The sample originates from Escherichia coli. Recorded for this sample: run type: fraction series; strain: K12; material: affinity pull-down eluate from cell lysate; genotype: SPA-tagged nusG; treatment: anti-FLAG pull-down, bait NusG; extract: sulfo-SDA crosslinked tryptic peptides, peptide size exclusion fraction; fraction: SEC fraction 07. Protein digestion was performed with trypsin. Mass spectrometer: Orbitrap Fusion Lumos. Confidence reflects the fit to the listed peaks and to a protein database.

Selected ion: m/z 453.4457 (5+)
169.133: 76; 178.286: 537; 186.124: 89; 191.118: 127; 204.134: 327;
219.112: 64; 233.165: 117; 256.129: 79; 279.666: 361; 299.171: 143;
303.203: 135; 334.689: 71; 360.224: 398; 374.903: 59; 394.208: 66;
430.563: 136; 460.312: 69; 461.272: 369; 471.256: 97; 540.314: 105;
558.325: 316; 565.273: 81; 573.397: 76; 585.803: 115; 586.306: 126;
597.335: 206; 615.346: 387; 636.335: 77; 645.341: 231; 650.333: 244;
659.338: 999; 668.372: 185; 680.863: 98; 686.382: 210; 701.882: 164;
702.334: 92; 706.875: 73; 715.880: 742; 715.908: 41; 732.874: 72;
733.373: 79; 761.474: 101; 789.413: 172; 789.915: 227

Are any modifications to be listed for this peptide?
No modification to report.

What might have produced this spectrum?
- AGLGHEHKPVGSFLFAGPTGVGK (confidence 99%)

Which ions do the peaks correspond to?
m/z 659.338: b13^2
m/z 715.880: b14^2
m/z 360.224: y4
m/z 615.346: y7
m/z 461.272: y5
m/z 279.666: y6^2
m/z 204.134: y2
m/z 558.325: y6
m/z 650.333: b13-H2O^2
m/z 789.915: b15^2 13C
m/z 686.382: y8
m/z 597.335: y7-H2O
m/z 668.372: y8-H2O
m/z 789.413: b15^2
m/z 299.171: b4
m/z 303.203: y3
m/z 191.118: int(FA-CO)
m/z 586.306: b12^2 13C
m/z 585.803: b12^2
m/z 540.314: y6-H2O
m/z 702.334: b7
m/z 186.124: y2-H2O
m/z 565.273: b6
m/z 256.129: int(GPT)
m/z 706.875: b14-H2O^2
m/z 334.689: y8-H2O^2
m/z 219.112: int(FA)